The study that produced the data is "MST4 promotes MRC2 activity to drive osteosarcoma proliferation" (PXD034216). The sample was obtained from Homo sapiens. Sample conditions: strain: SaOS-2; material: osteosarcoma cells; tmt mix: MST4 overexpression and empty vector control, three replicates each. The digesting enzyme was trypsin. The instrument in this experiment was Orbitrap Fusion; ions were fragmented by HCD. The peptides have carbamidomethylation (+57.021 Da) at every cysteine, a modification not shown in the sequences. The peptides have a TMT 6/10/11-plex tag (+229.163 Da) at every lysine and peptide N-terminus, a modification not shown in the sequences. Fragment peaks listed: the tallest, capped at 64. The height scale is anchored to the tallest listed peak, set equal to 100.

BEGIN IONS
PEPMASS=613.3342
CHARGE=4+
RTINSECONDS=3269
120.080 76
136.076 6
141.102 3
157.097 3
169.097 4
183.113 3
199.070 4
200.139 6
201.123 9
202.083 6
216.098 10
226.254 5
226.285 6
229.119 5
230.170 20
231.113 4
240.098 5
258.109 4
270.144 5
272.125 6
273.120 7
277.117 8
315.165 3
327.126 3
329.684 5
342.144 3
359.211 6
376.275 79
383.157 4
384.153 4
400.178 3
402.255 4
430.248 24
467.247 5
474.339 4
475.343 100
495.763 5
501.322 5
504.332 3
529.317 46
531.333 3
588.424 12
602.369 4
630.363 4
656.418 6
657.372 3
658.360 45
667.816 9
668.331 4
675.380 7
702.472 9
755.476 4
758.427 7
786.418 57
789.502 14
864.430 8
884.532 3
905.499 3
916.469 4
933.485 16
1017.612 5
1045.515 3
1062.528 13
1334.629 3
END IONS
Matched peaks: y1 = 376.275 | y2 = 475.343 | y3 = 588.424 | y4 = 702.472 | y5 = 789.502 | y7 = 1017.612 | b1 = 359.211 | b2 = 430.248 | b3 = 529.317 | b4 = 658.360 | b5 = 786.418 | b6 = 933.485 | b7 = 1062.528 | b10 = 1334.629 | a2 = 402.255 | a3 = 501.322 | a4 = 630.363 | a5 = 758.427 | int. GV = 157.097 | int. LS-H2O = 183.113 | int. LS = 201.123 | int. SN = 202.083 | int. SQ = 216.098 | int. VE = 229.119 | int. EQ-H2O = 240.098 | int. EQ = 258.109 | int. GVD = 272.125 | int. SQG = 273.120 | int. FE = 277.117 | int. LSN = 315.165 | F immonium = 120.080 | cleaved tag = 230.170
Likeliest peptide: EAVEQFESQGVDLSNIVK
Match probability: 99%
Modified residues: only the fixed ones | Error: -1.2 ppm | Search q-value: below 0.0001 | Protein match: Armadillo repeat-containing protein 6 (ARMC6, Q6NXE6) | Location: 57-74 | Observed mass: 2449.308 Da